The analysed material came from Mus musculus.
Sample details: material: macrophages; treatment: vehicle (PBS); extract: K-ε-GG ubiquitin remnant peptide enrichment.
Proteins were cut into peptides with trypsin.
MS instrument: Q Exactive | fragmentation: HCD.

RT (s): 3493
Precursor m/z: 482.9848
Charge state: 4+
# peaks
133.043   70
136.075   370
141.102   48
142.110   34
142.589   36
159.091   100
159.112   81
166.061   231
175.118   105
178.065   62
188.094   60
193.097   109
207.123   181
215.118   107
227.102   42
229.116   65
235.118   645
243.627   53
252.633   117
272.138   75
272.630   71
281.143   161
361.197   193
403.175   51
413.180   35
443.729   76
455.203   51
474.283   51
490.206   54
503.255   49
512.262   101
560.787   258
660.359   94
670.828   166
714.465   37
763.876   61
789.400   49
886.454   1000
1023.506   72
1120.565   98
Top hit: C[+57.0215]K[+114.0429]SVGYPHPEWIWR
Match probability: 0.99
Close rivals: none in contention
Precursor mass error: -2.6 ppm
Share of listed intensity explained: 75%
Cleavages seen: 11 of 13
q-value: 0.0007
Source protein: Neuroplastin (Nptn, P97300)
Location: 258-271
Measured neutral mass: 1927.910 Da
Specificity: one end was not made by the enzyme
Residues the ladder does not order: C1-K2, G5-Y6
Ion assignments:
- y6, 886.45
- int(PH), 235.12
- immonium Y, 136.08
- y8++, 560.79
- y2, 361.20
- int(PH-CO), 207.12
- y10++, 670.83
- y1, 175.12
- y7++, 512.26
- immonium W, 159.09
- y8, 1120.57
- y4, 660.36
- y6++, 443.73
- y7, 1023.51
- a1, 133.04
- y12++, 763.88
- b3, 490.21
- int(GYPH), 455.20
- b2, 403.18
- y3, 474.28
- y5, 789.40
- y7-H2O++, 503.26
- int(PE), 227.10
- int(PEW), 413.18